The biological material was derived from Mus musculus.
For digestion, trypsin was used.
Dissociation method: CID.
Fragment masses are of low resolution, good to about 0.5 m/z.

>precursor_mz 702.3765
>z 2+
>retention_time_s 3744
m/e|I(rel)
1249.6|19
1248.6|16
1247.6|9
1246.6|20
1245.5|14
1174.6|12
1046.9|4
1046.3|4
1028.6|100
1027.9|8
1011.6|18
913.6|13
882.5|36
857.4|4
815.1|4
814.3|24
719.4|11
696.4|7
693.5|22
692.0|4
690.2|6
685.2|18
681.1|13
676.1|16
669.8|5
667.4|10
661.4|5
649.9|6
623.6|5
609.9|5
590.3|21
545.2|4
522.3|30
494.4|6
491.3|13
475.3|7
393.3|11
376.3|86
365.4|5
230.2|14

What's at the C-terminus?
Lysine (K).

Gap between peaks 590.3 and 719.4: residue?
For a gap of 129.1, the match is glutamate (E), with residue mass 129.0.

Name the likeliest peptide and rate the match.
(tmt)-YEYEVDK(tmt)
Estimated confidence: almost certain

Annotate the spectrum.
a1 (365.4), y1 (376.3), b1 (393.3), y2 (491.3), a2 (494.4), b2 (522.3), y3 (590.3), b3-H2O (667.4), b3 (685.2), prec-H2O^2+ (693.5), y4 (719.4), b4 (814.3), b4 13C (815.1), y5 (882.5), b5 (913.6), y6 (1011.6), b6 (1028.6)

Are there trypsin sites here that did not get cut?
No, none.

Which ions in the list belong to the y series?
y1, y2, y3, y4, y5 and y6.

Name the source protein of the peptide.
Endoplasmic reticulum-Golgi intermediate compartment protein 2 (Ergic2, Q9CR89), residues 62 to 68.

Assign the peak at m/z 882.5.
Ion: y5. m/z: 882.5. Corresponds to the last 5 residues (YEVDK), charge 1+.